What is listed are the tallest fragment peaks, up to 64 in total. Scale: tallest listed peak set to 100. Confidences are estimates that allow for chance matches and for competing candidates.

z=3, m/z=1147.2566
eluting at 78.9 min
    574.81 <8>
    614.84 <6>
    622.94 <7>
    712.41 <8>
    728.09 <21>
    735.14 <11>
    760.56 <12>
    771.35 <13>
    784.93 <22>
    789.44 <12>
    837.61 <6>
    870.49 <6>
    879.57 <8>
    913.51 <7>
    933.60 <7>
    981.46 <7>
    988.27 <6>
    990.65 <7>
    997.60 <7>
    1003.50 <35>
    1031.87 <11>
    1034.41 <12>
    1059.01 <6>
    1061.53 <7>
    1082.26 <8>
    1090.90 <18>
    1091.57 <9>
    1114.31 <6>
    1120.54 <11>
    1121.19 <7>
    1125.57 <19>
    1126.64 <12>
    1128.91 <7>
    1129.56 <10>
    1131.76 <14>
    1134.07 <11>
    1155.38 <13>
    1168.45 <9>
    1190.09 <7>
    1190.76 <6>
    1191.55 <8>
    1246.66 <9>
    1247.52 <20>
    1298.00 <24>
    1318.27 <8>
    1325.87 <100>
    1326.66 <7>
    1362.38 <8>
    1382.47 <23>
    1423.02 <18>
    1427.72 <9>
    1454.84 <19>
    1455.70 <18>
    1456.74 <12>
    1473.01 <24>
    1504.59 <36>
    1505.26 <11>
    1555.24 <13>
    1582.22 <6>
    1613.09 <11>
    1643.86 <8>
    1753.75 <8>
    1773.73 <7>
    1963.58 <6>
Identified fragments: 760.56 is y6, 784.93 is y13^2, 990.65 is y17^2, 1034.41 is y18^2, 1091.57 is y19^2, 728.09 is y19^3, 1155.38 is y21^2, 1190.76 is y22^2, 1247.52 is y23^2, 1298.00 is y24^2, 1325.87 is y25^2, 1504.59 is y28^2, 1003.50 is y28^3, 1555.24 is y29^2, 1613.09 is y30^2, 789.44 is b7, 1131.76 is b11, 870.49 is y7-H2O, 1082.26 is y19-H2O^2, 771.35 is b7-H2O
Matches:
1) TNDTPM[+15.9949]IGTLAGANSLLNALPEEVIQHTFN[+0.9840]LK	0.65
2) TNDTPM[+15.9949]IGTLAGANSLLNALPEEVIQ[+0.9840]HTFNLK	0.10
3) TNDTPM[+15.9949]IGTLAGANSLLN[+0.9840]ALPEEVIQHTFNLK	0.10
The doubt is over which residue is modified.

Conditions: Digested with trypsin. Instrument: LTQ Orbitrap Velos; fragmentation: CID. Low-resolution MS/MS; allow 0.5 m/z on fragment masses.